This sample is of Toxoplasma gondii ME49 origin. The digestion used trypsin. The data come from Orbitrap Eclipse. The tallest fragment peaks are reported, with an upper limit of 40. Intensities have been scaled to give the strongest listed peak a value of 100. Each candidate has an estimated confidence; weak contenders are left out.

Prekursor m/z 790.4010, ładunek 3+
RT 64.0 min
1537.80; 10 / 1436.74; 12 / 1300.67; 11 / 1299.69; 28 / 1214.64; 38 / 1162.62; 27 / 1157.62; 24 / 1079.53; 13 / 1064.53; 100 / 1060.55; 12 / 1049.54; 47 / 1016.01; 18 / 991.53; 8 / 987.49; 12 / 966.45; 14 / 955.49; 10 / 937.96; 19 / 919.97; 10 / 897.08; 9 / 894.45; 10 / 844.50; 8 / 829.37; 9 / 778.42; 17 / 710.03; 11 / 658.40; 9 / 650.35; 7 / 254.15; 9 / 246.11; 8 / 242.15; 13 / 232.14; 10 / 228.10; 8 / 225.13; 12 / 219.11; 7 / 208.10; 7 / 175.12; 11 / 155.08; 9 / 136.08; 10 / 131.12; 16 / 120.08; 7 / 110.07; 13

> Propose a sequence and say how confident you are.
LQPGVSSYTHHIGVDNLNVYR, probability 90%

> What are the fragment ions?
m/z 1064.53: y19++
m/z 1049.54: y9
m/z 1299.69: y11
m/z 1162.62: y10
m/z 937.96: y16++
m/z 1016.01: y18++
m/z 778.42: y6
m/z 110.07: imm(H)
m/z 242.15: b2
m/z 1436.74: y12
m/z 225.13: b2-NH3
m/z 987.49: y17++
m/z 175.12: y1
m/z 710.03: y19+++
m/z 894.45: y15++
m/z 1537.80: y13
m/z 136.08: imm(Y)
m/z 155.08: int PG
m/z 254.15: int PGV
m/z 650.35: y11++